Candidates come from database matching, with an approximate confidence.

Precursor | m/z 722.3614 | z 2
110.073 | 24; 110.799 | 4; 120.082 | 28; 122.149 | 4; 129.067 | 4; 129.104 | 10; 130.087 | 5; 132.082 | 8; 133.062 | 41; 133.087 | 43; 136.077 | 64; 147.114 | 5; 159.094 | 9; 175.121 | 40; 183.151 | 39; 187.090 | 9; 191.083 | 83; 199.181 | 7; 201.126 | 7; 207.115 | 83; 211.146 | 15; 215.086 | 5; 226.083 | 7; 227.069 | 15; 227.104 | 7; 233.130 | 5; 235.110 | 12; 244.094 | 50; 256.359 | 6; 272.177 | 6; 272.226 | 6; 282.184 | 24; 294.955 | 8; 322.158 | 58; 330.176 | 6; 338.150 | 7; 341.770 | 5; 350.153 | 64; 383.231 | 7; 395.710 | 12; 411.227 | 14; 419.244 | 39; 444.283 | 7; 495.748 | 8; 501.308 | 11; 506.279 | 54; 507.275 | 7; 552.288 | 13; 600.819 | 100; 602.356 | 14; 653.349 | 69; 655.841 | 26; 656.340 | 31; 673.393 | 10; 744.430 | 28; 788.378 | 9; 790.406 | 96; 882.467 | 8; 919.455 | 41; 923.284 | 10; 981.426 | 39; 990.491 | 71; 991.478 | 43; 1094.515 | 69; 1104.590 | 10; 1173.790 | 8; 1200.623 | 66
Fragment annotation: 175.121 y1+ | 419.244 y3+ | 506.279 y4+ | 653.349 y5+ | 790.406 y6+ | 395.710 y6++ | 919.455 y7+ | 990.491 y8+ | 495.748 y8++ | 552.288 y9++ | 1200.623 y10+ | 600.819 y10++ | 244.094 b2+ | 655.841 y11-H2O++ | 656.340 y11-NH3++ | 226.083 b2-H2O+ | 227.069 b2-NH3+ | 183.151 int PL-CO | 207.115 int FS-CO | 211.146 int PL | 235.110 int FS | 282.184 int PLA | 338.150 int AEH | 411.227 int PLAE | 110.073 immonium H | 120.082 immonium F
Likeliest peptide: DQPLAEHFSPFR
Posterior probability: 0.99
Precursor error: +9.7 ppm
Bonds covered: 9 of 11
Residues the ladder does not order: D1-Q2, P10-F11

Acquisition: Sample source (organism): Homo sapiens. Peptide fragmentation: HCD.